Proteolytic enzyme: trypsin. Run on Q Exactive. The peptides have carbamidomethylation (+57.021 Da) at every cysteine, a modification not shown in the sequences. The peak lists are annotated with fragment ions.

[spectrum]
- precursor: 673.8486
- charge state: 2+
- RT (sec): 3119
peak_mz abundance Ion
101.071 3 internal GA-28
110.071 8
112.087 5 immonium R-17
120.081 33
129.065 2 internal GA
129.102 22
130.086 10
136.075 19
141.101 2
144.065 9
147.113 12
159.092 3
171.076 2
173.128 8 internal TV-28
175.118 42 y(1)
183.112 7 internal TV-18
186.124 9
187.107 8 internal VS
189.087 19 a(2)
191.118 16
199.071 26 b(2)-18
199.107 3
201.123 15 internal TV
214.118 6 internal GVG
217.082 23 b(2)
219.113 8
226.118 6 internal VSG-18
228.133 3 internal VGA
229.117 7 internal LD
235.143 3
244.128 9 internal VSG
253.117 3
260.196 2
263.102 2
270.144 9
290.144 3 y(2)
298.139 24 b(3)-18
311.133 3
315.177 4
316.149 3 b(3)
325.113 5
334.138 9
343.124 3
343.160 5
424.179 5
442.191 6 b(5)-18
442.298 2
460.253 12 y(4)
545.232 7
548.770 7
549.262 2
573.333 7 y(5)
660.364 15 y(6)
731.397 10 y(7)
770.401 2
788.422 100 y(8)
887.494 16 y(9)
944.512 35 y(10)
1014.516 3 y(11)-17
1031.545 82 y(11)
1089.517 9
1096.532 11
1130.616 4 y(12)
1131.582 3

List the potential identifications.
DTVSGVGASIGLDR (confident, 99%)

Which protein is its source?
Histidine--tRNA ligase (hisS, A0AA87NP12, Treponema medium), residues 321 to 334.